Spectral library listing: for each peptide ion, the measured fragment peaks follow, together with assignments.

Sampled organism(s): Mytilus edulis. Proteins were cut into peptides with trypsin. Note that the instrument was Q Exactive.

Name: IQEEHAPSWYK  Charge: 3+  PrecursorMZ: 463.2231
```
102.055|20 <imm E>
110.071|61 <imm H>
120.080|23
129.102|87 <y1-H2O>
130.065|16
130.086|41 <y1-NH3>
131.117|20
133.043|16
136.075|100 <imm Y>
141.065|16
147.112|49 <y1>
158.092|40
159.091|33 <imm W>
175.118|40
183.112|12
185.092|9
186.087|15
186.123|15
201.123|9
209.102|10
211.107|9
228.134|18
230.112|11
240.096|10
242.149|11 <b2>
247.106|22
265.116|19
267.107|9
274.119|11
310.175|28 <y2>
327.164|12
353.158|11 <internal-PSW-H2O>
354.211|9
358.208|11
360.027|20
371.171|11 <internal-PSW>
371.238|71
378.140|14 <internal-EEH-H2O>
396.148|13 <internal-EEH>
440.284|9
444.719|14 <y7++>
449.177|10
455.259|46
465.254|14
479.184|23
484.322|50
496.253|12 <y3>
504.280|10
507.181|32
545.267|30
577.233|15
578.218|23
583.283|13 <y4>
599.351|34
601.811|17
606.211|9
628.784|14 <y10-H2O++>
629.280|21 <y10-NH3++>
680.336|62 <y5>
727.445|17
751.375|22 <y6>
762.298|9
828.320|17
929.507|24
```
Est. probability: 90%

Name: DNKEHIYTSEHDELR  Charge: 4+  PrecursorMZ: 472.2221
```
130.086|11
136.075|76 <imm Y>
147.112|13
158.092|20 <y1-NH3>
175.118|40 <y1>
185.055|20
187.143|17
192.101|19
200.138|7
221.102|14
223.154|20 <internal-HI-CO>
237.121|26 <internal-YT-CO>
240.133|15 <internal-KE-H2O>
247.106|12 <internal-YT-H2O>
249.098|22 <internal-EH-H2O>
249.159|13
251.149|14 <internal-HI>
253.092|7 <internal-HD>
257.159|6
258.143|15 <internal-KE>
265.115|11 <internal-YT>
267.107|24 <internal-EH>
271.175|11 <y2-NH3>
275.170|10
288.202|70 <y2>
290.128|13
298.642|7
312.640|6 <b5++>
335.168|53 <y5++>
355.686|10
390.684|11 <y6-H2O++>
417.244|57 <y3>
431.259|16
443.205|40 <y7++>
467.222|7 <y11+++>
469.202|11 <b4-H2O>
484.723|12 <y8-H2O++>
487.213|12 <b4>
493.729|62 <y8++>
502.296|28
509.244|15 <internal-NKEH>
532.267|100 <y4>
553.266|10
566.257|17 <y9-H2O++>
575.257|40 <y9++>
579.253|12
596.280|24 <a5>
607.247|19 <b5-NH3>
615.382|11
624.272|48 <b5>
628.330|11
631.798|12 <y10++>
645.388|23
669.329|78 <y5>
700.337|10 <y11++>
729.427|33
758.437|14
780.365|7 <y6-H2O>
798.363|29 <y6>
830.471|34
839.455|12
885.400|70 <y7>
986.454|38 <y8>
1149.506|30 <y9>
```
Est. probability: 99%

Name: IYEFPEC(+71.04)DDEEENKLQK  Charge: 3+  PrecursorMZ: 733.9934
```
175.118|14
199.107|20 <internal-PE-CO>
226.117|7
227.102|27 <internal-PE>
231.114|7
249.122|13
249.159|100 <a2>
257.159|12 <y2-H2O>
258.142|16 <y2-NH3>
265.117|18 <internal-YE-CO>
270.107|6
275.170|11 <y2>
277.153|46 <b2>
293.112|31 <internal-YE>
368.228|11
385.254|37
388.255|18 <y3>
401.149|12 <internal-PEC(+71.04)>
405.104|7 <internal-C(+71.04)DD>
406.196|22 <b3>
514.297|19
516.178|17 <internal-PEC(+71.04)D>
516.350|9 <y4>
595.763|14
613.326|13
615.253|11
630.388|13 <y5>
631.197|14 <internal-PEC(+71.04)DD>
643.339|32
686.288|9
687.279|6
711.312|13 <y11++>
717.339|7
751.805|6
754.375|8
759.433|11 <y6>
772.381|39
815.354|8 <y13-H2O++>
815.846|11 <y13-NH3++>
824.358|69 <y13++>
859.411|7
887.360|12
888.502|9
897.893|17 <y14++>
935.444|23
946.433|13
1017.521|15 <y8>
1018.321|8
1050.471|24
1126.522|6
1132.567|14
1147.463|9
1165.497|29
1191.525|6
1247.571|22 <y10>
1260.468|7
1276.507|6
1312.562|8
1373.537|8
1404.587|8 <y11-NH3>
1421.616|28 <y11>
1502.621|7
1550.659|10 <y12>
1647.710|16 <y13>
```
Est. probability: 90%

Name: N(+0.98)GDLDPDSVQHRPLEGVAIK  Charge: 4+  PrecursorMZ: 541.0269
```
159.091|30
173.055|64 <b2>
175.118|43
183.112|26
185.091|36
198.086|17
201.122|100
213.086|47
229.117|44
233.091|22
240.133|17
250.117|54
260.195|29 <y2>
288.081|92 <b3>
300.117|19 <internal-PDS>
331.232|24 <y3>
377.214|21
449.256|50
473.282|25
516.192|20 <b5>
549.304|88 <y15+++>
560.333|27 <y10++>
587.815|28
587.979|22
588.316|30
592.295|27
608.805|40
610.341|49
615.849|22 <y11-NH3++>
624.362|34 <y11++>
624.857|96
636.268|35
644.348|40
644.841|23
645.334|30
655.370|19
658.337|55
663.327|41
673.380|85
673.890|27 <y12++>
693.856|96
717.410|81 <y13++>
718.427|24
723.428|54
734.325|26
736.414|19
749.355|37
750.397|31
751.368|30
774.923|88 <y14++>
820.409|18
823.452|86 <y15++>
826.502|27 <y8>
836.510|53
843.440|24
860.468|27
881.475|25
890.476|25
908.482|27
1036.616|18
1151.656|19
1248.695|29
1287.672|18
1386.710|23
```
Est. probability: 95%